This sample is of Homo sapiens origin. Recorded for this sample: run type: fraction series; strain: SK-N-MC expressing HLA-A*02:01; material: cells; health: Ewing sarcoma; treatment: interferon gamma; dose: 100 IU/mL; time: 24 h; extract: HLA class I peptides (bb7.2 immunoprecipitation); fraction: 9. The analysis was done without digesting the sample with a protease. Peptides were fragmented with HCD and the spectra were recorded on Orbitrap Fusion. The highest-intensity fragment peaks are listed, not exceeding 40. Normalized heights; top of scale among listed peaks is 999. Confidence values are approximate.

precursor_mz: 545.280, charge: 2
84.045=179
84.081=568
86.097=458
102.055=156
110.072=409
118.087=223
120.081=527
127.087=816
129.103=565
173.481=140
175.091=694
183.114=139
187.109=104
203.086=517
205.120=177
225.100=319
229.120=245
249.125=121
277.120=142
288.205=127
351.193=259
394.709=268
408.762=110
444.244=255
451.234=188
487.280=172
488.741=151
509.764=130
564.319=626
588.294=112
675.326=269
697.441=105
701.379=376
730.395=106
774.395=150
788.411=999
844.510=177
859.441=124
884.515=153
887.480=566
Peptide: AMVSHFERL
Confidence in the match: 0.99
Theoretical neutral mass: 1088.5437 Da | Order not fixed by the main ion series: F6-E7, R8-L9
Peak annotations:
| m/z | ion |
|---|---|
| 288.205 | y2 |
| 564.319 | y4 |
| 701.379 | y5 |
| 351.193 | y5++ |
| 788.411 | y6 |
| 394.709 | y6++ |
| 887.480 | y7 |
| 444.244 | y7++ |
| 509.764 | y8++ |
| 203.086 | b2 |
| 175.091 | a2 |
| 187.109 | internal VS |
| 225.100 | internal SH |
| 249.125 | internal FE-CO |
| 277.120 | internal FE |
| 84.045 | imm(E-H2O) |
| 86.097 | imm(L/I) |
| 102.055 | imm(E) |
| 110.072 | imm(H) |
| 120.081 | imm(F) |